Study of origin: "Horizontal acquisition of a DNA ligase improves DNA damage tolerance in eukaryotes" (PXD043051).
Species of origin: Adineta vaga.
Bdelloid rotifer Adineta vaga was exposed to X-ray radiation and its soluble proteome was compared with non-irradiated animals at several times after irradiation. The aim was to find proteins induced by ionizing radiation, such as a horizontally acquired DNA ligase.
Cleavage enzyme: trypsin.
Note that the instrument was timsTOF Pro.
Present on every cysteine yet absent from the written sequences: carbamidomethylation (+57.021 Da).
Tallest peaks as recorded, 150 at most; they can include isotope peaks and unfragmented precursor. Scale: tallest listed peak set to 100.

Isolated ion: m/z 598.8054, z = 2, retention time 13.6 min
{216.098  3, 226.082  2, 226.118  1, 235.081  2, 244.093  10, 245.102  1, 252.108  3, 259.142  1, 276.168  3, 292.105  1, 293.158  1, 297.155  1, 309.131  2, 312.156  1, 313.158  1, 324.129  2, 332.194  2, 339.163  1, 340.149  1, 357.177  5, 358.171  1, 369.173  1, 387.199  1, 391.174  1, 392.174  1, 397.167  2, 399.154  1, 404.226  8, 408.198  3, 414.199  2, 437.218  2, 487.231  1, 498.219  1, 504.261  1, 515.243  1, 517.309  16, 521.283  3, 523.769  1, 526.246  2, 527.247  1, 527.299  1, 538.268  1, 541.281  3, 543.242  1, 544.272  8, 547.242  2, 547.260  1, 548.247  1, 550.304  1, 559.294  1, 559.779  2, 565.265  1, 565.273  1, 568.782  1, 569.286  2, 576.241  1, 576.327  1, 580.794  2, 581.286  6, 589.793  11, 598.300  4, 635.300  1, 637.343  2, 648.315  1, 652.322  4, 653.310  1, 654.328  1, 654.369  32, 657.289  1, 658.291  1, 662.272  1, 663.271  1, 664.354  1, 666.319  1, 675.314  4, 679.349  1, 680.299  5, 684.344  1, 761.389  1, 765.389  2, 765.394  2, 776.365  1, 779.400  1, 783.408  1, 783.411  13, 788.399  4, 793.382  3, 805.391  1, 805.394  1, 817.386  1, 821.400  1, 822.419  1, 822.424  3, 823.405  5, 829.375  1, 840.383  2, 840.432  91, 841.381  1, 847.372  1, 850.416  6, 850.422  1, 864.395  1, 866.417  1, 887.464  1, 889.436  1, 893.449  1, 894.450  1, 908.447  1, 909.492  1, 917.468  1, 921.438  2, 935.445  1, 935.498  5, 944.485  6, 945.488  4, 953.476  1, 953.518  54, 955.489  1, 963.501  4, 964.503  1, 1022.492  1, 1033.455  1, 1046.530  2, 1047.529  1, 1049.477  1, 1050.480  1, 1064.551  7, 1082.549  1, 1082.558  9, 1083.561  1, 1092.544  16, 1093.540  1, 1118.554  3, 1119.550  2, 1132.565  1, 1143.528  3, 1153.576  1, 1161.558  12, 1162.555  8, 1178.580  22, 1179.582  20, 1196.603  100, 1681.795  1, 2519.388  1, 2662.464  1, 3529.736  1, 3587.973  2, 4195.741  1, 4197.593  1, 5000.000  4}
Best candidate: NEIGEHLQTR, probability 0.99
Modifications: none
Elemental formula: C49H81N17O18
Theoretical neutral mass: 1195.5945 Da
Mass error: +1.4 ppm
Share of listed intensity explained: 63%
Bond coverage: 9 of 9
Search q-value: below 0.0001
Observed mass: 1195.596 Da
Order not fixed by the main ion series: none
Peak annotations:
* 1196.60 = prec+
* 840.43 = y(7)+
* 953.52 = y(8)+
* 654.37 = y(5)+
* 517.31 = y(4)+
* 783.41 = y(6)+
* 589.79 = prec-H2O++
* 244.09 = b(2)+
* 1082.56 = y(9)+
* 404.23 = y(3)+
* 1064.55 = y(9)-H2O+
* 680.30 = b(6)+
* 823.41 = y(7)-NH3+
* 935.50 = y(8)-H2O+
* 357.18 = b(3)+
* 216.10 = a(2)+
* 793.38 = b(7)+
* 276.17 = y(2)+
* 822.42 = y(7)-H2O+
* 414.20 = b(4)+
* 921.44 = b(8)+
* 765.39 = y(6)-H2O+
* 324.13 = internal-GEH
* 437.22 = internal-IGEH
* 226.08 = b(2)-H2O+
* 637.34 = y(5)-NH3+
* 765.39 = a(7)+
* 543.24 = b(5)+
* 339.16 = b(3)-H2O+
* 387.20 = y(3)-NH3+
* 1083.56 = y(9)+ isotope
* 1022.49 = b(9)+
* 259.14 = y(2)-NH3+
* 893.45 = a(8)+
* 894.45 = a(8)+ isotope
* 776.37 = b(7)-NH3+
* 515.24 = a(5)+
* 340.15 = b(3)-NH3+
Probable second peptide in the scan: NHGVIMPDANK, 2+, precursor 598.30. Ions: b(2)+ 252.11, b(3)+ 309.13, y(3)+ 332.19, b(4)+ 408.20, b(5)+ 521.28, y(5)+ 544.27, b(6)+ 652.32, y(6)+ 675.31, y(7)+ 788.40, y(8)+ 887.46, b(9)+ 935.45, y(9)+ 944.49, b(10)+ 1049.48